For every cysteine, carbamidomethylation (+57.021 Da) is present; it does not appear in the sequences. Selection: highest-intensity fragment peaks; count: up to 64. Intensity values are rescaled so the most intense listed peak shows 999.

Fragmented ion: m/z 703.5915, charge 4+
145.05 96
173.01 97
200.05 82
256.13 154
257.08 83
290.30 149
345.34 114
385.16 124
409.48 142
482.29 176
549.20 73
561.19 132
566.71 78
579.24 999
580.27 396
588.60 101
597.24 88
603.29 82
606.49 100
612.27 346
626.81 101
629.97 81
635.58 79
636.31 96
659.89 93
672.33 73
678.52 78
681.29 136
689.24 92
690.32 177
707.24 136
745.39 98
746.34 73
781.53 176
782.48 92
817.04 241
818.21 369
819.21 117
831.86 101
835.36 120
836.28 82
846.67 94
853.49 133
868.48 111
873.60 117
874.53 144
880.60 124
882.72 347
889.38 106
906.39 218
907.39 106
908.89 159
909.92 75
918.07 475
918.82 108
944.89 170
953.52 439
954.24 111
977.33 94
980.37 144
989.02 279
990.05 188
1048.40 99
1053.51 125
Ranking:
1. ATTPDRPNHTKDDNAEAAAQQPPHTK, firm, 99%
Mods: none
Molecular formula: C116H183N39O43
Theoretical neutral mass: 2810.3332 Da
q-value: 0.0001
Protein match: Sterile20-like kinase, isoform B (Slik, Q9W179)
Protein positions: 390-415
Neutral mass: 2810.337 Da
Ions assigned:
- 385.16: y(3) +HTK
- 482.29: y(4) +P
- 579.24: y(5) +P
- 290.30: y(5) 2+
- 707.24: y(6) +Q
- 835.36: y(7) +Q
- 906.39: y(8) +A
- 977.33: y(9) +A
- 1048.40: y(10) +A
- 880.60: y(24) 3+
- 173.01: b(2) +AT
- 853.49: b(8)
- 818.21: b(15) 2+
- 882.72: b(16) 2+ +E
- 918.07: b(17) 2+ +A
- 612.27: b(17) 3+
- 953.52: b(18) 2+ +A
- 989.02: b(19) 2+ +A
- 561.19: y(5)-H2O
- 689.24: y(6)-H2O
- 690.32: y(6)-NH3
- 256.13: b(3)-H2O
- 145.05: a(2)
- 889.38: y(8)-NH3 or b(25) 3+
- 580.27: y(5) isotope
- 836.28: y(7) isotope
- 907.39: y(8) isotope

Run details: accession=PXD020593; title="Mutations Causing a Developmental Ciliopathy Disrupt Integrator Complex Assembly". Species listed for the study: Drosophila melanogaster and Homo sapiens. Digest: trypsin. The measurements were made on Orbitrap Fusion. MS2 resolution: low (0.5 m/z tolerance).